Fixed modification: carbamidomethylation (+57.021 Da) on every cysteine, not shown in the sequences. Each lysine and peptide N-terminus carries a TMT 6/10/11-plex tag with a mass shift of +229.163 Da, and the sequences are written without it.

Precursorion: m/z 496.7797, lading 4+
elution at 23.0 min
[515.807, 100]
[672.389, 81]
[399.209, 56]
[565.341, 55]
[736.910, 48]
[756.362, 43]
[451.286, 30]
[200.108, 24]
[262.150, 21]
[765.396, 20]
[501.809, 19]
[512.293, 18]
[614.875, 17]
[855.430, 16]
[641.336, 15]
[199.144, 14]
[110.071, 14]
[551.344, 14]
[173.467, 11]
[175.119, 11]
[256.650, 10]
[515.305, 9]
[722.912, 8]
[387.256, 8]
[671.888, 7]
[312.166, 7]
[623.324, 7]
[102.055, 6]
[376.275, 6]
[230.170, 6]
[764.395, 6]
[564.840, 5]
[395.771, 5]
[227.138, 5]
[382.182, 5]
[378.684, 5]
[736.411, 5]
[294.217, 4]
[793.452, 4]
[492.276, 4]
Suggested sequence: KWQEVVDEIHSR (confident)
PTMs: only the fixed ones; Elemental formula: C83[13C]8H144N22[15N]2O25; Calculated monoisotopic mass: 1983.0944 Da; Matched intensity: 84%; Protein: alpha-1,3-glucan synthase (CTHT_0020670, G0S3E0); Protein positions: 160-171; Stretches of unproven order: none
Annotated peaks:
| m/z | ion |
|---|---|
| 515.807 | b4++ |
| 672.389 | b7++ |
| 399.209 | y3+ |
| 565.341 | b5++ |
| 736.910 | b8++ |
| 756.362 | y6+ |
| 451.286 | b3++ |
| 200.108 | y3++ |
| 262.150 | y2+ |
| 512.293 | y4+ |
| 614.875 | b6++ |
| 855.430 | y7+ |
| 641.336 | y5+ |
| 199.144 | internal-VV |
| 110.071 | imm(H) |
| 175.119 | y1+ |
| 256.650 | y4++ |
| 387.256 | b2++ |
| 312.166 | y5-H2O++ |
| 623.324 | y5-H2O+ |
| 102.055 | imm(E) |
| 230.170 | tag ion |
| 382.182 | y3-NH3+ |
| 378.684 | y6++ |
| 294.217 | b1++ |
| 793.452 | b9++ |
| 492.276 | precursor-H2O++++ |

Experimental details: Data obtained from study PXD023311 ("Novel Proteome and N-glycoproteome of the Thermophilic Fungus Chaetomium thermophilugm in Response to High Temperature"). Species sampled: Thermochaetoides thermophila. Recorded for this sample: strain: CGMCC 3.17990; material: mycelium; medium: CCM medium; time: 3 days growth; temperature: 30, 50 and 55 °C mixed in one TMT set; fraction: 2. The enzyme used for digestion was trypsin. Acquisition: HCD on Q Exactive Plus.